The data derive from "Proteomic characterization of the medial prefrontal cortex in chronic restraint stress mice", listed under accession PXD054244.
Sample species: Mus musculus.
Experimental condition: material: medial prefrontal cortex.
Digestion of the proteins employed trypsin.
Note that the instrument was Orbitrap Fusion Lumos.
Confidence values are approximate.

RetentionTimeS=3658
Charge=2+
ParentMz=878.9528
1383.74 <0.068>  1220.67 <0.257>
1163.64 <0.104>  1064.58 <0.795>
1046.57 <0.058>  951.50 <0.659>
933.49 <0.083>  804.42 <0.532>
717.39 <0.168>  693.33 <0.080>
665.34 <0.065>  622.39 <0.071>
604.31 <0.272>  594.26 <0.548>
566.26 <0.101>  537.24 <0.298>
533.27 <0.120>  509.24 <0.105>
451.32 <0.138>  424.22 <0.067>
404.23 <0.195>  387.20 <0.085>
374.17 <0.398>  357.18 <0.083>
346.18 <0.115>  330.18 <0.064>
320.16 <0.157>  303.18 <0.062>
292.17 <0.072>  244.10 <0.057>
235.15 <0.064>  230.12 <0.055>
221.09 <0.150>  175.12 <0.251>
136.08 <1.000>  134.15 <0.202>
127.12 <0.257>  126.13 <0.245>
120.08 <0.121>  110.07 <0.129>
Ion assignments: [(175.12, "y1"), (303.18, "y2"), (404.23, "y3"), (533.27, "y4"), (604.31, "y5"), (717.39, "y6"), (804.42, "y7"), (951.50, "y8"), (1064.58, "y9"), (1163.64, "y10"), (1220.67, "y11"), (1383.74, "y12"), (374.17, "b3"), (537.24, "b4"), (594.26, "b5"), (693.33, "b6"), (387.20, "y3-NH3"), (933.49, "y8-H2O"), (1046.57, "y9-H2O"), (346.18, "a3"), (509.24, "a4"), (566.26, "a5"), (665.34, "a6"), (221.09, "internal YG"), (230.12, "internal TQ"), (320.16, "internal VYG"), (120.08, "imm. F"), (136.08, "imm. Y")]
Interpretation: Q[-17.0265]YVYGVLFSLAETQR
Est. probability: 70%
Not ruled out: none